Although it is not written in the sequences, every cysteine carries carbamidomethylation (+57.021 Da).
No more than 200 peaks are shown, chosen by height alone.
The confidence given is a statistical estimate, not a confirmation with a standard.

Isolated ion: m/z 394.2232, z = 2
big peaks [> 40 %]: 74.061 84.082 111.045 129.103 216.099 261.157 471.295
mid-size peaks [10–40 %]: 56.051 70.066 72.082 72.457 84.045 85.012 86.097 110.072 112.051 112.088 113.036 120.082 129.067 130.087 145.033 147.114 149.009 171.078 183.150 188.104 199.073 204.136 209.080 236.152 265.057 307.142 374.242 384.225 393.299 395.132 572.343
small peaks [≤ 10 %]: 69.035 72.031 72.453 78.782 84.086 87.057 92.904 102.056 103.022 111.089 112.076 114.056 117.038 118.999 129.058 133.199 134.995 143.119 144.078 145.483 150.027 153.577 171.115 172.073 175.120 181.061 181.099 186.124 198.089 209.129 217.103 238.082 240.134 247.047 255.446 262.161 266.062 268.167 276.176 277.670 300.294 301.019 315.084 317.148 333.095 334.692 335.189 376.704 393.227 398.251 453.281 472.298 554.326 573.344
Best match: TNTPIGGK
Confidence: 90%
Elemental formula: C33H58N10O12
Cleavages seen: 6 of 7
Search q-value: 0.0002
Taxon: Kuenenia stuttgartiensis
Order not fixed by the main ion series: T1-N2
Assigned peaks: a1 at 74.061, y3 at 261.157, y1-18 at 129.103, b2 at 216.099, y5 at 471.295, imm K-17 at 84.082, imm L/I at 86.097, y1 at 147.114, imm P at 70.066, y6 at 572.343, y1-17 at 130.087, b2-17 at 199.073, y4 at 374.242, y5^2 at 236.152, a2 at 188.104, y2 at 204.136, imm N at 87.057, b3 at 317.148, internal-IG-28 at 143.119, y5 iso1 at 472.298, y3 iso1 at 262.161, y6-18^2 at 277.670, b2 iso1 at 217.103, internal-IG at 171.115, y2-18 at 186.124, y7-18^2 at 334.692, internal-PIG at 268.167, b2-18 at 198.089, y6 iso1 at 573.344

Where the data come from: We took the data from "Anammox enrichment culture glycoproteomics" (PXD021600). Species listed for the study: Candidatus Kuenenia stuttgartensis and Candidatus Brocadia sapporoensis. Recorded for this sample: material: enrichment culture biomass. Enzymatic digestion was performed using trypsin. Instrument: Q Exactive (fragmentation by HCD).